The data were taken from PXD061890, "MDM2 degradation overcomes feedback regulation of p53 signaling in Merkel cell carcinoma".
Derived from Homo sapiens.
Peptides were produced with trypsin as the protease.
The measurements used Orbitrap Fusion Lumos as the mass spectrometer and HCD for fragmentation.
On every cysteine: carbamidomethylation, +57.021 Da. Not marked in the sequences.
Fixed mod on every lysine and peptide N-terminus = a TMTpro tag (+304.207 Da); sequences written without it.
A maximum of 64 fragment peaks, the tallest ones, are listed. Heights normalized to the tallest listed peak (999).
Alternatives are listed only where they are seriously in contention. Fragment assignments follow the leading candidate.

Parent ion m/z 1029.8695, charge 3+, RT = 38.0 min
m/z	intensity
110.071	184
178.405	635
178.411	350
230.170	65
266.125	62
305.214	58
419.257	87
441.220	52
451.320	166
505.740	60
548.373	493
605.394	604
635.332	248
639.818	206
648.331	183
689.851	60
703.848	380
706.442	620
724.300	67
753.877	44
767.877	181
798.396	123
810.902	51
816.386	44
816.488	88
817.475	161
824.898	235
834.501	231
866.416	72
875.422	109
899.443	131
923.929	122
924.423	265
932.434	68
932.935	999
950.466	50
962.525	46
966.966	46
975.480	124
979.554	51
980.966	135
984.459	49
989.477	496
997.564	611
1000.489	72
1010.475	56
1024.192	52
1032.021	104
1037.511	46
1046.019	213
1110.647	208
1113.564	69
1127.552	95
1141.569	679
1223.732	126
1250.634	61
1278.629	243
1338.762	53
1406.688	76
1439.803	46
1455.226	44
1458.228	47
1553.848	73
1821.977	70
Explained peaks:
110.071 imm. H
266.125 internal-HQ
305.214 cleaved tag
419.257 b1
451.320 y1
548.373 y2
605.394 y3
635.332 b3
639.818 b8++
703.848 b9++
706.442 y4
767.877 b10++
798.396 b4
816.386 b11-NH3++
816.488 y5-H2O
817.475 y5-NH3
824.898 b11++
834.501 y5
866.416 b12-H2O++
875.422 b12++
899.443 b5
923.929 b13-H2O++
924.423 b13-NH3++
932.935 b13++
979.554 y6-H2O
980.966 b14-NH3++
989.477 b14++
997.564 y6
1010.475 b6-H2O
1024.192 parent-NH3+++
1037.511 b15-NH3++
1046.019 b15++
1110.647 y7
1127.552 b16++
1141.569 b7
1223.732 y8
1250.634 a8
1278.629 b8
1338.762 y9
1406.688 b9
1439.803 y10
1553.848 y11
Matches: {"NTDYTELHQQNTDLIYQTGPK": "99%"}
Modified residues: only the fixed ones
Elemental formula: C123[13C]14H213N31[15N]4O45
Calculated mass: 3086.5806 Da
Precursor mass error: +2.0 ppm
Share of listed intensity explained: 80%
Bonds covered: 18 of 20
From protein: Golgin subfamily A member 5 (GOLGA5, Q8TBA6)
Neutral mass: 3086.587 Da